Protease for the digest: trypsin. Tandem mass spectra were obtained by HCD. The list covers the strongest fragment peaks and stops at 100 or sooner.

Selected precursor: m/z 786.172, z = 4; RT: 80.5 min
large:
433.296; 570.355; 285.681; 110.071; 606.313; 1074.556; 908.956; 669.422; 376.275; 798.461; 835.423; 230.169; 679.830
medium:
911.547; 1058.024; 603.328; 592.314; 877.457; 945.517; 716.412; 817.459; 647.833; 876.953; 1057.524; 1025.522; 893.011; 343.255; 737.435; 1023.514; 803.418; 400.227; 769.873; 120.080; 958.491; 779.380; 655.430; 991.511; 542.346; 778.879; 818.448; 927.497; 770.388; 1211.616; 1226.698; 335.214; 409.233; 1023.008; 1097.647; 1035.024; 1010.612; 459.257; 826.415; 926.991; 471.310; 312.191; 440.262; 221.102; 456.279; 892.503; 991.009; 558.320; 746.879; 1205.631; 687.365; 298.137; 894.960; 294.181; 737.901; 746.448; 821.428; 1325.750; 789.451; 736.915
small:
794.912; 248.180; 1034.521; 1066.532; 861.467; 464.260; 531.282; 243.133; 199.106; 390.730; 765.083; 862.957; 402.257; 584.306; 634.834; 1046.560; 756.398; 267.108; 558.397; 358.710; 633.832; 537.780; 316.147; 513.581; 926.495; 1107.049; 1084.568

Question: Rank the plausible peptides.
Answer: {"(tmt)-ATSNLTQEHM(ox)PTLFVESVLEVHGK(tmt)": 0.99}

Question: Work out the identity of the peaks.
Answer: 110.071 [immonium H], 120.080 [immonium F], 199.106 [int. PT], 230.169 [intact tag], 243.133 [int. LE], 267.108 [int. EH], 285.681 [y3++], 294.181 [int. PTL-H2O], 298.137 [int. VES-H2O], 312.191 [int. PTL], 316.147 [int. VES], 335.214 [y4++], 376.275 [y1+], 390.730 [y5-H2O++], 402.257 [b2+], 433.296 [y2+], 456.279 [y6++], 459.257 [int. PTLF], 570.355 [y3+], 603.328 [b4+], 606.313 [b9++], 669.422 [y4+], 679.830 [b10++], 687.365 [int. PTLFVE], 716.412 [b5+], 736.915 [y11++], 769.873 [b12-H2O++], 778.879 [b12++], 779.380 [b12++ iso1], 798.461 [y5+], 817.459 [b6+], 826.415 [b13-H2O++], 835.423 [b13++], 892.503 [y14++], 893.011 [y14++ iso1], 908.956 [b14++], 911.547 [y6+], 945.517 [b7+], 958.491 [b15++], 1010.612 [y7+], 1023.008 [b16++], 1023.514 [b16++ iso1], 1046.560 [a8+], 1057.524 [b8-NH3+], 1066.532 [b17++], 1074.556 [b8+], 1097.647 [y8+], 1107.049 [b18-H2O++], 1211.616 [b9+], 1226.698 [y9+], 1325.750 [y10+]

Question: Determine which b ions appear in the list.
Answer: b2, b4, b5, b6, b7, b8, b9, b10, b12, b13, b14, b15, b16 and b17.